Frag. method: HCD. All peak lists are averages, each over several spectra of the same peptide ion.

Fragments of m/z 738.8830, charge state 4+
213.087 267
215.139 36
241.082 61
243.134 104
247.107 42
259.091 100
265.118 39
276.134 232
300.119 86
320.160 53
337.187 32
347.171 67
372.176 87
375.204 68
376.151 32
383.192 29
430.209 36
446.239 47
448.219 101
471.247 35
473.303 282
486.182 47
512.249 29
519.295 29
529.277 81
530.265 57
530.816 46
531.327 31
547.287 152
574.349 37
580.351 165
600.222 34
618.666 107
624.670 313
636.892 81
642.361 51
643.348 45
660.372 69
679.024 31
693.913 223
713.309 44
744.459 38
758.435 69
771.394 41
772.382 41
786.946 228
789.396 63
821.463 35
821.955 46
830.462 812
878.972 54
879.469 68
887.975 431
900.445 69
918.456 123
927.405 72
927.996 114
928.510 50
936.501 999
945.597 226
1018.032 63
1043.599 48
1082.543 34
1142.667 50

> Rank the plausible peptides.
TAFQVLEEYPDSGENIVDALAVFLRR
Probability: 0.99

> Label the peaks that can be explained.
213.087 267 internal-PD
215.139 36 internal-LE-CO
241.082 61 internal-EE-H2O
243.134 104 internal-LE
247.107 42 unknown
259.091 100 internal-EE
265.118 39 unknown
276.134 232 internal-FQ
300.119 86 internal-PDS
320.160 53 b(3)
337.187 32 unknown
347.171 67 internal-AFQ
372.176 87 internal-LEE
375.204 68 internal-FQV
376.151 32 internal-YPD
383.192 29 unknown
430.209 36 b(4)-H2O
446.239 47 internal-AFQV
448.219 101 b(4)
471.247 35 internal-VLEE
473.303 282 y(8)^2+
486.182 47 internal-PDSGE
512.249 29 unknown
519.295 29 a(5)
529.277 81 b(5)-H2O
530.265 57 b(5)-NH3
530.816 46 y(9)^2+
531.327 31 y(9)^2+ isotope
547.287 152 b(5)
574.349 37 y(4)-NH3
580.351 165 y(10)^2+
600.222 34 internal-PDSGEN
618.666 107 unknown
624.670 313 y(17)^3+
636.892 81 y(11)^2+
642.361 51 b(6)-H2O
643.348 45 b(6)-NH3
660.372 69 b(6)
679.024 31 y(18)^3+
693.913 223 y(12)^2+
713.309 44 unknown
744.459 38 unknown
758.435 69 y(13)^2+
771.394 41 unknown
772.382 41 b(7)-NH3
786.946 228 y(14)^2+
789.396 63 unknown
821.463 35 y(15)-H2O^2+
821.955 46 y(15)-NH3^2+
830.462 812 y(15)^2+
878.972 54 y(16)-H2O^2+
879.469 68 y(16)-NH3^2+
887.975 431 y(16)^2+
900.445 69 b(8)-H2O
918.456 123 b(8)
927.405 72 unknown
927.996 114 y(17)-NH3^2+
928.510 50 y(17)-NH3^2+ isotope
936.501 999 y(17)^2+
945.597 226 y(8)
1018.032 63 y(18)^2+
1043.599 48 y(9)-NH3
1082.543 34 unknown
1142.667 50 y(10)-NH3

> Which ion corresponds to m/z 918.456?
The ion at m/z 918.456 is b(8), corresponding to the first 8 residues (TAFQVLEE), charge 1+.